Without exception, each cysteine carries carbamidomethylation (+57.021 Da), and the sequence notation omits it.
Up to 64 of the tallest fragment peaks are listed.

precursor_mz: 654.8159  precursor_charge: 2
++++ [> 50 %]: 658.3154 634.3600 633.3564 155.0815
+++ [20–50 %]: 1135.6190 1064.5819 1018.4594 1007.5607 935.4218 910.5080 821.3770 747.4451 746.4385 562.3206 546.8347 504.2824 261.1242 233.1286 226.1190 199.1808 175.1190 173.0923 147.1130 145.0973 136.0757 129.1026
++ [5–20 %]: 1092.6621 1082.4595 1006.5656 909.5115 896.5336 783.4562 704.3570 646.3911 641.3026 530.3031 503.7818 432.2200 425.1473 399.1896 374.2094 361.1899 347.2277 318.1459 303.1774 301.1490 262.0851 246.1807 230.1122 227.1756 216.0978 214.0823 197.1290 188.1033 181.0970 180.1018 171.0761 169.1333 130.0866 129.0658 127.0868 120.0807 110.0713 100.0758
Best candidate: LLM[+15.9949]NYPEEQR
Probability: 99%
Modifications: oxidation on M3; Chemical formula: C56H89N15O19S; Calculated mass: 1307.6180 Da; Error: -0.6 ppm; Matched intensity: 26%; Backbone bonds with an ion: 7 of 9; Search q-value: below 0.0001; Observed mass: 1307.617 Da; Order not shown by the fragments: P6-E7
Peak identities: imm Y (136.0757); y1 (175.1190); a2 (199.1808); b2 (227.1756); y2 (303.1774); b3 (374.2094); int(M[+15.9949]NY) (425.1473); y3 (432.2200); y5 (658.3154); y6 (821.3770); y7 (935.4218); y8-CH4SO (1018.4594); y8 (1082.4595)
Probably mixed in: ATAGPYIASQTVK/2 at m/z 653.85, with y1 (147.1130); b2 (173.0923); y2 (246.1807); b4 (301.1490); y3 (347.2277); y5 (562.3206); y6 (633.3564); y7 (746.4385)

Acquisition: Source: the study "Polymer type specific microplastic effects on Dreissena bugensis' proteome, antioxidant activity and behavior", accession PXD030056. organism=Dreissena rostriformis bugensis. Sample conditions: material: digestive gland. Enzymatic digestion was performed using trypsin. Acquired on Q Exactive HF-X.